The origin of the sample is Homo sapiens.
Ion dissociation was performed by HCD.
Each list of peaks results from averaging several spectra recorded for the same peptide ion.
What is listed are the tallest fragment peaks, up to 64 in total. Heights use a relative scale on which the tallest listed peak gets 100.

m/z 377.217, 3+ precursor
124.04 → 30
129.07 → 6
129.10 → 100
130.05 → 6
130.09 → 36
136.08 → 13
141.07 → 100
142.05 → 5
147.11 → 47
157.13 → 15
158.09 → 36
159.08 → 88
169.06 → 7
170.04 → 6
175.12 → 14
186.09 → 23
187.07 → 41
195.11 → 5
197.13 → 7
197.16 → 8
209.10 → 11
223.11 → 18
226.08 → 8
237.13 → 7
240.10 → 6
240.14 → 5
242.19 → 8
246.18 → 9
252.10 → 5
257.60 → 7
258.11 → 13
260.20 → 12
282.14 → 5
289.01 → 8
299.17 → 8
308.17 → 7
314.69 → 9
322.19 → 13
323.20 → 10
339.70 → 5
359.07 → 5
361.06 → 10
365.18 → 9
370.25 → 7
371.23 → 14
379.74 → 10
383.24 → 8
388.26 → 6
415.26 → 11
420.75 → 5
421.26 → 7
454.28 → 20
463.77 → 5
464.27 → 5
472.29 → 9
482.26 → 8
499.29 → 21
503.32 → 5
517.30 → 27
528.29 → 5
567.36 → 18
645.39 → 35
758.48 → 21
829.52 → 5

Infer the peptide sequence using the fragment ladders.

The precursor, m/z 377.217 with charge state 3+, has neutral mass 1128.629 Da.

Here is the y series, read from the C-terminus and starting from water plus a proton (19.018):
y1 147.11: +128.09 = K
y2 260.20: +113.09 = L/I
y3 388.26: +128.06 = Q
y4 517.30: +129.04 = E
y5 645.39: +128.09 = K
y6 758.48: +113.09 = L/I
y7 829.52: +71.04 = A
MH+ exceeds the last y ion by 300.12, corresponding to a gap (could be H + Y, or N + W, in either order)

These steps get as far as [300.12 Da]ALKEQLK, leaving the gaps open. Mass does not tell L from I, so L stands for either.

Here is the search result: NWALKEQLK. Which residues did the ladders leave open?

NW accounts for the 300.12 gap (calc. 300.122).
The whole peptide comes to 1128.629 Da, against 1128.629 measured.

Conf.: confident
Assigned peaks: y1-H2O 129.10 | y1-NH3 130.09 | y1 147.11 | y2-H2O 242.19 | y2 260.20 | y5-NH3 2+ 314.69 | y5 2+ 323.20 | y3-H2O 370.25 | y3-NH3 371.23 | y6 2+ 379.74 | y3 388.26 | y7 2+ 415.26 | y4-H2O 499.29 | y4 517.30 | y5 645.39 | y6 758.48 | y7 829.52